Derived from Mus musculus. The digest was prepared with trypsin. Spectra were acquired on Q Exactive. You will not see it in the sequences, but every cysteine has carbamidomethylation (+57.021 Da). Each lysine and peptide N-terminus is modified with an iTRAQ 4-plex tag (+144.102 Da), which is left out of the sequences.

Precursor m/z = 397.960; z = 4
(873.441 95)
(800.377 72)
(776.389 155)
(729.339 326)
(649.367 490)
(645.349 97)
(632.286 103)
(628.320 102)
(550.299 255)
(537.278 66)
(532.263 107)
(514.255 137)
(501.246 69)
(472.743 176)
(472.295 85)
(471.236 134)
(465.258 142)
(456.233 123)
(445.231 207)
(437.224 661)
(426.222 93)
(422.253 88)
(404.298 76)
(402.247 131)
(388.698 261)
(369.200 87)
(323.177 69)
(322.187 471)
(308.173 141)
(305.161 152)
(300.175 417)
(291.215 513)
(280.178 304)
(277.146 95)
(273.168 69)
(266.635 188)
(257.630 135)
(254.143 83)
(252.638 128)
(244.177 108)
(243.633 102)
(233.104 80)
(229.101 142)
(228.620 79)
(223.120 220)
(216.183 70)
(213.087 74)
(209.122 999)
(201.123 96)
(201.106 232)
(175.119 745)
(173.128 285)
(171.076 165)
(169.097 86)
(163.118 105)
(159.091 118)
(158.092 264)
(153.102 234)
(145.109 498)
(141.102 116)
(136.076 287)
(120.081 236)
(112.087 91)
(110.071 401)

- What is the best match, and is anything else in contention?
  * YHSIRQEDLQR | 0.90

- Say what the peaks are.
  110.071 Imm-H
112.087 Imm-R-NH3
136.076 Imm-Y
145.109 cleaved tag
158.092 y1-NH3+
175.119 y1+
223.120 b2++
257.630 b3-H2O++
266.635 b3++
280.178 a1+
308.173 b1+
323.177 b4++
445.231 b2+
465.258 b6++
514.255 b3-H2O+
532.263 b3+
645.349 b4+

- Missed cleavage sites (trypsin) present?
  Total missed: 1 (after R5).